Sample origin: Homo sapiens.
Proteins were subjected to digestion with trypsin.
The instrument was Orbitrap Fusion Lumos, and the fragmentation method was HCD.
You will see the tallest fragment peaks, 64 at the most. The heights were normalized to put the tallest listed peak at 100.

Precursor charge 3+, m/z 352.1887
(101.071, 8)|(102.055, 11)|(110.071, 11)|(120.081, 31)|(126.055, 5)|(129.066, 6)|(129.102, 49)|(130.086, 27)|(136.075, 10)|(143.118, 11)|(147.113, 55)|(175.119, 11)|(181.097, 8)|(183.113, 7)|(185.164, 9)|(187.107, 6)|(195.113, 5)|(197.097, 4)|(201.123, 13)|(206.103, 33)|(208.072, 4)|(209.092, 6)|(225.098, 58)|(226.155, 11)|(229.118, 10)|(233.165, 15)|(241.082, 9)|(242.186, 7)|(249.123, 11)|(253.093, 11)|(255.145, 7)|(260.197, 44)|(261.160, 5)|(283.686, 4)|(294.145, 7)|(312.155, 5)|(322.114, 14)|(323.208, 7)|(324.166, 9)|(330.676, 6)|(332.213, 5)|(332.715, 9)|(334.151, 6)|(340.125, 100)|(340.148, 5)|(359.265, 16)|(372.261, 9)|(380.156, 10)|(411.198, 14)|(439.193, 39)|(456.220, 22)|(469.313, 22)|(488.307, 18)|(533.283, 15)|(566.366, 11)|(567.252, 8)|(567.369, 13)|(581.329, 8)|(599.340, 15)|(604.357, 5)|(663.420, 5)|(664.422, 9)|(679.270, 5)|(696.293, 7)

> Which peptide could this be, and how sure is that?
SHDVQEVLK
Match probability: 0.99
Other candidates: nothing close

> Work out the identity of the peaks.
{"y1 +K": 147.113, "y2 +L": 260.197, "y3 +V": 359.265, "y4 +E": 488.307, "b2 +SH": 225.098, "b3 +D": 340.125, "b4 +V": 439.193, "b5 +Q": 567.252, "b6 +E": 696.293, "y1-18": 129.102, "y1-17": 130.086, "y2-18": 242.186, "y5-17": 599.340, "b3-18": 322.114, "b6-17": 679.270, "a4": 411.198, "internal-EV-28": 201.123, "internal-EV": 229.118, "internal-HD": 253.093, "imm. Q": 101.071, "imm. E": 102.055, "imm. H": 110.071}
Looks chimeric with: IFEPPPPKK [z=3] - b2 261.160, y3 372.261, y4 469.313, y5 566.366, y6 663.420